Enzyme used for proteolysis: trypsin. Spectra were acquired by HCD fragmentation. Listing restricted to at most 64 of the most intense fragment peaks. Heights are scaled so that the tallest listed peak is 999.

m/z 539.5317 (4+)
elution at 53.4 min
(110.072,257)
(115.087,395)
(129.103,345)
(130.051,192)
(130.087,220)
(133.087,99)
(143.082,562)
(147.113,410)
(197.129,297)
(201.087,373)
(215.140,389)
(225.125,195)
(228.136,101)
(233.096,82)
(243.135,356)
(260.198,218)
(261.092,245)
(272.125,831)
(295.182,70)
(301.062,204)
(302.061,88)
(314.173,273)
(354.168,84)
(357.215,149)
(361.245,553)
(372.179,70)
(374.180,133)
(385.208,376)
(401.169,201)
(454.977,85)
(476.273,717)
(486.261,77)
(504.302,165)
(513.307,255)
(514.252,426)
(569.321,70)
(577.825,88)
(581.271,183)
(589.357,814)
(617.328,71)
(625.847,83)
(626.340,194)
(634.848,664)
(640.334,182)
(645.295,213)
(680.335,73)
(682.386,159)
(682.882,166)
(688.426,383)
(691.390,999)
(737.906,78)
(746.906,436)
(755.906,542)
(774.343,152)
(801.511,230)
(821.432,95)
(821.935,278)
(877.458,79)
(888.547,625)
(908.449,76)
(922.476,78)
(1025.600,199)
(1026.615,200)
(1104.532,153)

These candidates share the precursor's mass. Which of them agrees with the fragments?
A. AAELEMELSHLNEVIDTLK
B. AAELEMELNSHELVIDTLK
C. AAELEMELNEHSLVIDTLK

C
How many b and y ions match? 17 for A, 19 for B and 22 for C.

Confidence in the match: 99%
Annotation:
110.072,imm(H)
115.087,a_2
129.103,y_1-H2O
130.087,y_1-NH3
143.082,b_2
147.113,y_1
197.129,int TL-H2O
201.087,int AE
215.140,int TL
225.125,int EL-H2O
228.136,int LN
233.096,int EM-CO
243.135,int EL
260.198,y_2
261.092,int EM
272.125,b_3
295.182,y_5^2
314.173,int AEL
354.168,int ELE-H2O
357.215,a_4
361.245,y_3
372.179,int ELE
385.208,b_4
476.273,y_4
486.261,a_5
504.302,y_9-H2O^2
513.307,y_9^2
514.252,b_5
577.825,y_10^2
589.357,y_5
625.847,y_11-H2O^2
626.340,y_11-NH3^2
634.848,y_11^2
645.295,b_6
682.386,y_12-H2O^2
682.882,y_12-NH3^2
688.426,y_6
691.390,y_12^2
746.906,y_13-H2O^2
755.906,y_13^2
774.343,b_7
801.511,y_7
821.432,y_14^2
888.547,y_8
1025.600,y_9